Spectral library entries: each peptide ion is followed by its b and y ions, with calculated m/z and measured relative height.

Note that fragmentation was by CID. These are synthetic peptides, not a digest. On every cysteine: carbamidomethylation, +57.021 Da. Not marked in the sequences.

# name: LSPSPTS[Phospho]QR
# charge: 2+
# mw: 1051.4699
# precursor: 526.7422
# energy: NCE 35
Product m/z	abundance [%]	Ion
201.123	2	b(2)
303.178	1	y(2)
378.158	20	y(6)(2+)
385.208	1	b(4)
426.684	100	y(7)(2+)
470.176	5	y(3)
668.276	5	y(5)
852.361	5	y(7)

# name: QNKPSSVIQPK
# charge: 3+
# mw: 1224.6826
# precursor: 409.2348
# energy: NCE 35
Product m/z	abundance [%]	Ion
243.109	11	b(2)
244.166	11	y(2)
292.692	11	y(5)(2+)
371.204	5	b(3)
372.224	11	y(3)
485.308	100	y(4)
492.298	11	y(9)(2+)
549.319	11	y(10)(2+)
584.377	16	y(5)
671.409	5	y(6)

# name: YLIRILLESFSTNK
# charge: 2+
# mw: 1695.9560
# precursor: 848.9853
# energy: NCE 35
Product m/z	abundance [%]	Ion
261.156	6	y(2)
277.155	2	b(2)
362.203	9	y(3)
390.239	2	b(3)
443.300	2	b(7)(2+)
449.235	16	y(4)
519.777	3	y(9)(2+)
546.340	13	b(4)
551.337	4	b(9)(2+)
576.319	1	y(10)(2+)
596.304	14	y(5)
654.370	5	y(11)(2+)
659.424	12	b(5)
668.387	3	b(11)(2+)
683.336	57	y(6)
710.912	14	y(12)(2+)
767.454	4	y(13)(2+)
772.508	52	b(6)
775.932	7	b(13)(2+)
812.378	29	y(7)
885.592	57	b(7)
925.463	28	y(8)
1014.635	100	b(8)
1038.547	11	y(9)
1101.667	32	b(9)
1151.631	13	y(10)
1248.735	53	b(10)
1307.732	8	y(11)
1335.767	31	b(11)
1420.816	3	y(12)
1436.815	29	b(12)
1533.900	2	y(13)
1550.858	19	b(13)

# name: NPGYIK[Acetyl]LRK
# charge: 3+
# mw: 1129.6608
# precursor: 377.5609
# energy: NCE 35
Product m/z	abundance [%]	Ion
212.103	8	b(2)
269.124	1	b(3)
293.705	61	y(4)(2+)
350.247	7	y(5)(2+)
358.192	11	b(6)(2+)
432.188	12	b(4)
460.290	81	y(7)(2+)
492.785	1	b(8)(2+)
508.816	100	y(8)(2+)
545.272	1	b(5)

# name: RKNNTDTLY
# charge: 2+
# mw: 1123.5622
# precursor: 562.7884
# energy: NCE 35
Product m/z	abundance [%]	Ion
182.081	9	y(1)
285.203	3	b(2)
295.165	7	y(2)
365.186	11	b(6)(2+)
396.213	6	y(3)
399.246	9	b(3)
415.709	10	b(7)(2+)
472.251	100	b(8)(2+)
484.738	4	y(8)(2+)
511.240	19	y(4)
513.289	11	b(4)
614.337	19	b(5)
726.330	3	y(6)
729.364	31	b(6)
830.411	11	b(7)
943.496	14	b(8)

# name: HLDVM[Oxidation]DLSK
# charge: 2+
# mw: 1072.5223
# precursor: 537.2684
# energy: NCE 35
Product m/z	abundance [%]	Ion
234.145	10	y(2)
251.150	54	b(2)
347.229	26	y(3)
366.177	10	b(3)
462.256	3	y(4)
464.216	3	b(8)(2+)
465.246	6	b(4)
468.739	3	y(8)(2+)
609.291	5	y(5)
612.281	2	b(5)
708.360	14	y(6)
727.308	32	b(6)
823.387	100	y(7)
840.392	14	b(7)
927.424	14	b(8)
936.471	33	y(8)

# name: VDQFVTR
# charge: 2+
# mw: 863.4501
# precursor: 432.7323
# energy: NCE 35
Product m/z	abundance [%]	Ion
175.119	15	y(1)
215.103	45	b(2)
276.167	58	y(2)
325.685	61	y(5)(2+)
343.161	39	b(3)
375.235	75	y(3)
383.198	5	y(6)(2+)
490.230	25	b(4)
522.303	92	y(4)
589.298	22	b(5)
650.362	100	y(5)
690.346	5	b(6)
765.389	30	y(6)

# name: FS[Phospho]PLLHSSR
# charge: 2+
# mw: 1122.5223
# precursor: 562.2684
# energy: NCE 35
Product m/z	abundance [%]	Ion
175.119	4	y(1)
243.625	1	y(4)(2+)
262.151	6	y(2)
315.074	23	b(2)
349.183	21	y(3)
388.181	2	b(6)(2+)
405.235	100	y(7)(2+)
412.127	1	b(3)
431.697	2	b(7)(2+)
475.213	2	b(8)(2+)
486.242	52	y(4)
488.734	6	y(8)(2+)
525.211	10	b(4)
599.326	17	y(5)
638.295	6	b(5)
712.410	4	y(6)
775.354	9	b(6)
809.463	46	y(7)
862.386	3	b(7)
949.418	2	b(8)
976.461	1	y(8)

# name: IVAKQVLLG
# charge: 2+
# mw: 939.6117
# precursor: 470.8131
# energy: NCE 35
Product m/z	abundance [%]	Ion
189.123	14	y(2)
213.160	13	b(2)
284.197	2	b(3)
302.207	3	y(3)
376.755	19	b(7)(2+)
412.292	2	b(4)
414.271	6	y(8)(2+)
433.297	100	b(8)(2+)
540.350	2	b(5)
639.419	8	b(6)
657.429	3	y(6)
728.466	34	y(7)
752.503	45	b(7)
827.535	1	y(8)